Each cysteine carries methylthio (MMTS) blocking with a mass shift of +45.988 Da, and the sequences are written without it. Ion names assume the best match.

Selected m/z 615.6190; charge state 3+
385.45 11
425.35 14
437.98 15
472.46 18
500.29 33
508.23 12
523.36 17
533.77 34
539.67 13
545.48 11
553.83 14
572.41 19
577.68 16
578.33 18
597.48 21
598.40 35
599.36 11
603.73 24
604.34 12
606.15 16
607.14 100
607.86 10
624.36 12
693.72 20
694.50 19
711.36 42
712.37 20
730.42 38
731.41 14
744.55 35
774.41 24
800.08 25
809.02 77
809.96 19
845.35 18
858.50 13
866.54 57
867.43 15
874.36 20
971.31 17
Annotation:
- 624.36: y5
- 711.36: y6
- 874.36: y7
- 693.72: y12^2
- 744.55: y13^2
- 809.02: y14^2
- 866.54: y15^2
- 971.31: b9
- 539.67: y9^2 or y14^3
- 712.37: y6 13C
Putative peptide: LDETHNGGFYSYEGKK
Posterior probability: 0.99
Modified residues: none; Chemical formula: C82H117N21O28; Calculated monoisotopic mass: 1843.8377 Da; Mass error: -1.4 ppm; Explained intensity: 33%; Bonds covered: 7 of 15; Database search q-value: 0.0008; Protein: C-factor (BEMITA_LOCUS12832, A0A9P0ANV5); Protein positions: 229-244; Taxon: Bemisia tabaci

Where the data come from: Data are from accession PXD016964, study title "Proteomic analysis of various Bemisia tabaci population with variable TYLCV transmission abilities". The analysed material came from Bemisia tabaci. Recorded for this sample: material: whole adult insects; medium: cotton seedlings. Proteins were digested with trypsin. Mass spectrometer: LTQ Orbitrap Velos. MS2 resolution: low (0.5 m/z tolerance).